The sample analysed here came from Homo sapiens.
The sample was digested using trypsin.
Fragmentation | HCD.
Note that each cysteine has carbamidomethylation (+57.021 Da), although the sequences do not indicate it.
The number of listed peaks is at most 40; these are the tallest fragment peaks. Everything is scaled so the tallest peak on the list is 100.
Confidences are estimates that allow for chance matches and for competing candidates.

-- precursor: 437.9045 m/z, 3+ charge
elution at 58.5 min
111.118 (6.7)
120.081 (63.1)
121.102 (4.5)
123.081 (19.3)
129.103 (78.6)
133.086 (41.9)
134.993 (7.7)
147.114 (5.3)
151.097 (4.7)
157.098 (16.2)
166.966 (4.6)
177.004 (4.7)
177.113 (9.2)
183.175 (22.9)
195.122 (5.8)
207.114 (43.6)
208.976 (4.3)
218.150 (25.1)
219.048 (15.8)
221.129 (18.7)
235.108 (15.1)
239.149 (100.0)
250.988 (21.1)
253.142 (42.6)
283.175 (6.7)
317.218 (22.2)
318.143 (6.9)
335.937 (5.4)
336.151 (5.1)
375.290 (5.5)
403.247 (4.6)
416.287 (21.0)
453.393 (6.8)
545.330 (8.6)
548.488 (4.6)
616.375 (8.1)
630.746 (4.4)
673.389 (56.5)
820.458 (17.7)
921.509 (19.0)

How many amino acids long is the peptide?
Peptide length = 13 residues.

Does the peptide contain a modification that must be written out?
No reportable modification.

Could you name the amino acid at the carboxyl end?
K (lysine).

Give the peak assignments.
y1: 147.114
y2: 218.150
y3: 317.218
y4: 416.287
y5: 545.330
y7: 673.389
y8: 820.458
y9: 921.509
b2: 157.098
a2: 129.103
int SF-CO: 207.114
int SF: 235.108
imm. F: 120.081

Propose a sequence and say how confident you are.
GVSFTFGAEVVAK
Estimated confidence: very strong, 99%
Alternatives: none in contention

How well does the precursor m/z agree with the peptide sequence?
Since the calculated m/z is 437.9030, the error works out to +3.5 ppm.